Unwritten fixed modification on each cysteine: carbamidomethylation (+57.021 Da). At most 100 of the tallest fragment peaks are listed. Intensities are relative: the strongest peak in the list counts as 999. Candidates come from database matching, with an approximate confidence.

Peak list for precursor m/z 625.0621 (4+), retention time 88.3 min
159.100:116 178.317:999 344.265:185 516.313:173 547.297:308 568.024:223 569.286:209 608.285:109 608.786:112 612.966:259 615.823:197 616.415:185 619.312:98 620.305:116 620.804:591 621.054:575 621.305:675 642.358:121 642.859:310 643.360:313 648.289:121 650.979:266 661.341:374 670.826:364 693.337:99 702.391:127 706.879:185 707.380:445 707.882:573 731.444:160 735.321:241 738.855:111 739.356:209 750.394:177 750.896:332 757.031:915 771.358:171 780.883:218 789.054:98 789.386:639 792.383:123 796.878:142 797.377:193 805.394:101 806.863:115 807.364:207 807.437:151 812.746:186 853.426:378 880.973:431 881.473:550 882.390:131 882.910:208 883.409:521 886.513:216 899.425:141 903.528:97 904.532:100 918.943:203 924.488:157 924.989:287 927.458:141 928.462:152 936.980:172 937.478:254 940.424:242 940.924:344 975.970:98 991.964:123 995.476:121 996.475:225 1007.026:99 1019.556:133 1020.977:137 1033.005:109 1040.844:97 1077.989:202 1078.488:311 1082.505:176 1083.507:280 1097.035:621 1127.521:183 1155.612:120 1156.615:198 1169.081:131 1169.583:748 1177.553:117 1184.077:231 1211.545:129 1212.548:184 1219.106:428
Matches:
1. KVVDGWLASPGHCANLMNPQFR - 99%
Modifications: only the fixed ones; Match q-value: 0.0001; Neutral mass: 2496.219 Da; Order taken from the database: K1-V2, D4-G5, L7-A8, P10-N15
Explained peaks: 621.305 [precursor-NH3^4 M+2] | 1097.035 [c20^2] | 620.804 [precursor-NH3^4] | 621.054 [precursor-NH3^4 M+1] | 853.426 [b16^2] | 661.341 [y5] | 1078.488 [z19^2 M+1] | 547.297 [y4] | 650.979 [b18^3] | 612.966 [b17^3] | 886.513 [c8] | 569.286 [b16^3] | 807.364 [z14^2 M+1] | 918.943 [b17^2] | 1077.989 [z19^2] | 797.377 [b15^2 M+1] | 344.265 [c3] | 1127.521 [z20^2] | 516.313 [c5] | 771.358 [y13^2] | 796.878 [b15^2] | 927.458 [c17^2] | 702.391 [c6] | 792.383 [y6] | 991.964 [z17^2] | 159.100 [z1] | 806.863 [z14^2] | 1033.005 [c19^2] | 805.394 [c15^2] | 975.970 [b18^2]

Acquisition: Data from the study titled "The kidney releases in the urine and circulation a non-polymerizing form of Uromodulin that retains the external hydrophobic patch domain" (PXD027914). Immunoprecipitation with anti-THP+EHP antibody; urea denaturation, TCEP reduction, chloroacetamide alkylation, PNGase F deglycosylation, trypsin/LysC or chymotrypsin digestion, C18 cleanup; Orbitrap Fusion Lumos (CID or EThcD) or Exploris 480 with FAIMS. Sample details: organism: Homo sapiens; method: Orbitrap Fusion Lumos, trypsin digest, EThcD. Proteins were subjected to digestion with trypsin. Precursors were fragmented using EThcD.